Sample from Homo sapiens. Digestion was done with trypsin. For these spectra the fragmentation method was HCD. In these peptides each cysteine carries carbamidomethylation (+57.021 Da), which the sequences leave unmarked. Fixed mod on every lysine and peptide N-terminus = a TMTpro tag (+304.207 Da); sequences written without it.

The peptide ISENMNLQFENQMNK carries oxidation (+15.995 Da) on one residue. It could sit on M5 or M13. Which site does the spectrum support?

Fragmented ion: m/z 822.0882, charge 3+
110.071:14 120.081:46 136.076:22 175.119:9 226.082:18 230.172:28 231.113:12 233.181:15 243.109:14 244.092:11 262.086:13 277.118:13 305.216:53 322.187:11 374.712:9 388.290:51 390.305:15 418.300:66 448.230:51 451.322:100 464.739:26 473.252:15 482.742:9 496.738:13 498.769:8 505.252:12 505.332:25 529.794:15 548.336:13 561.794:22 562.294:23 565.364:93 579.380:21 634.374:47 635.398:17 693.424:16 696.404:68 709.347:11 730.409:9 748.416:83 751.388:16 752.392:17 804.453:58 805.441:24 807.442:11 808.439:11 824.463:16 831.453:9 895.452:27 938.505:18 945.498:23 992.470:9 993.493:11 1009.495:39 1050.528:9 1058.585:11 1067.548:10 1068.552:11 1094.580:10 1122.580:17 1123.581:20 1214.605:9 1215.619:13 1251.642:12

The site is M5: ISENM(ox)NLQFENQMNK. Localization to M5 is in line with y3 at 696.404, b5 at 895.452 and b6 at 1009.495; localization to M13 is not.

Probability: 0.99
Annotated peaks:
* 120.081 = imm(F)
* 226.082 = int EN-H2O
* 243.109 = int NQ
* 244.092 = int EN
* 262.086 = int NM(ox)
* 277.118 = int FE
* 305.216 = intact tag
* 390.305 = a1
* 418.300 = b1
* 451.322 = y1
* 505.332 = b2
* 548.336 = y2-NH3
* 565.364 = y2
* 634.374 = b3
* 696.404 = y3
* 730.409 = b4-H2O
* 748.416 = b4
* 807.442 = y4-NH3
* 808.439 = y4-NH3 isotope
* 824.463 = y4
* 831.453 = b5-CH4SO
* 895.452 = b5
* 938.505 = y5
* 945.498 = b6-CH4SO
* 992.470 = b6-NH3
* 1009.495 = b6
* 1050.528 = y6-NH3
* 1058.585 = b7-CH4SO
* 1067.548 = y6
* 1068.552 = y6 isotope
* 1094.580 = a7
* 1122.580 = b7
* 1123.581 = b7 isotope